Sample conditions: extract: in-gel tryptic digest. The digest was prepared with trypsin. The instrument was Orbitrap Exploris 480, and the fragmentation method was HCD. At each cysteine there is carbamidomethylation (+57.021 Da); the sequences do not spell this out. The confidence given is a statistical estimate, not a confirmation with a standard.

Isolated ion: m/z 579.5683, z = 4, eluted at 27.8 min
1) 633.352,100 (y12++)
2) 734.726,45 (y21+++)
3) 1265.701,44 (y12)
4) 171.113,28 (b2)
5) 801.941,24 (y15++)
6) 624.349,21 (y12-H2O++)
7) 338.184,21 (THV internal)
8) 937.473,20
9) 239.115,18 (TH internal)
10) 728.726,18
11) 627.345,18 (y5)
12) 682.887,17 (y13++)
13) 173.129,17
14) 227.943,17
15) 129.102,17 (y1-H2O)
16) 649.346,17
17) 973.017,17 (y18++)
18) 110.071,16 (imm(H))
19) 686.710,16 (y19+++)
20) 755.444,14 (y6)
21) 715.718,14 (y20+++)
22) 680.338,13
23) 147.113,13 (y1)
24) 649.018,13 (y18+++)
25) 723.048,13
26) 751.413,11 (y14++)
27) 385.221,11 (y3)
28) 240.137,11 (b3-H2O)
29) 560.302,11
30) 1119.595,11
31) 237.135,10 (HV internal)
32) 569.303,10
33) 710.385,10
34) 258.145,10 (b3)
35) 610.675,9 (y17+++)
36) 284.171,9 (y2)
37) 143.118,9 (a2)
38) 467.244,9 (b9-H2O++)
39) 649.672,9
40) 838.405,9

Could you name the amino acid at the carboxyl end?
The residue is lysine (K).

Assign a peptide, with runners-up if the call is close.
IGSLDNITHVPGGGNKKIETHK
Match probability: 0.99